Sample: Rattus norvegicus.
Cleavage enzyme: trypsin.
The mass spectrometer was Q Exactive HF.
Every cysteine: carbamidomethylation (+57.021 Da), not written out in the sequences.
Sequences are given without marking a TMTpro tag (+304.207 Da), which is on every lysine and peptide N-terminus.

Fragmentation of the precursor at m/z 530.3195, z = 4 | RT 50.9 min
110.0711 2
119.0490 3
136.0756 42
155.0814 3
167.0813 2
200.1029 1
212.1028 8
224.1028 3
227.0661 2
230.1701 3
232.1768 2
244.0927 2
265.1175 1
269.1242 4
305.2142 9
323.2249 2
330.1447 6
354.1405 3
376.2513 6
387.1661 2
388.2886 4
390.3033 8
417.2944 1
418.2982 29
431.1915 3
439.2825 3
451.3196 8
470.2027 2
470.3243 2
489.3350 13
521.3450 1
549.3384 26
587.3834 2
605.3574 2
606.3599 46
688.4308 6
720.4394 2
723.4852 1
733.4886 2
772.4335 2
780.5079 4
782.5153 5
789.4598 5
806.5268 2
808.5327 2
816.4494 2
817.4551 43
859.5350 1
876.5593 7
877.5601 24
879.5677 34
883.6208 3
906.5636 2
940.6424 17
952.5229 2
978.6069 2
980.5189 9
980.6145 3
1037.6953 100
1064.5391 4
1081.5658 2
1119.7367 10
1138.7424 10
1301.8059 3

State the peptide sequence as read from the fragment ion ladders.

Taking the precursor at m/z 530.3195 with its charge of 4+, we get a neutral mass of 2117.249 Da.

The y-ion series, read from the C-terminus, with a start of 19.018 (water plus a proton):
y1 451.3196: +432.3018 = K(+304.21)
y2 883.6208: +432.3012 = K(+304.21)
y3 940.6424: +57.0216 = G
y4 1037.6953: +97.0529 = P
y5 1138.7424: +101.0471 = T
y6 1301.8059: +163.0635 = Y
Delta (MH+ - last y): 816.45 = a stretch that the mass alone does not identify

The b series goes from the N-terminus, and its starting value is a proton (1.007):
b1 418.2982: +417.2909 = L/I with the terminal +304.21
b2 549.3384: +131.0402 = M
b3 606.3599: +57.0215 = G
b5 817.4551: +211.0952 = maybe N + P; order not shown
b6 980.5189: +163.0638 = Y
b7 1081.5658: +101.0469 = T

Together the steps give LMG<211.0952>YTPGKK, with each open stretch written as its mass. L = Leu or Ile.

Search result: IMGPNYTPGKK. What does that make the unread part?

Gap 211.0952 -> PN (211.096)
The whole peptide comes to 2117.249 Da, against 2117.249 measured.

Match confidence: 99%
Peak assignments: {"y4": 1037.70, "b3": 606.36, "b5": 817.46, "Imm-Y": 136.08, "b1": 418.30, "b2": 549.34, "y3": 940.64, "y5": 1138.74, "intact tag": 305.21, "b6": 980.52, "y1": 451.32, "a1": 390.30, "int. PN": 212.10, "int. TPGK": 688.43, "a5": 789.46, "int. GPN": 269.12, "b7-NH3": 1064.54, "int. GP": 155.08, "y2": 883.62, "y6": 1301.81, "a6": 952.52, "int. PGK": 587.38, "b7": 1081.57, "a2": 521.35, "int. YT": 265.12}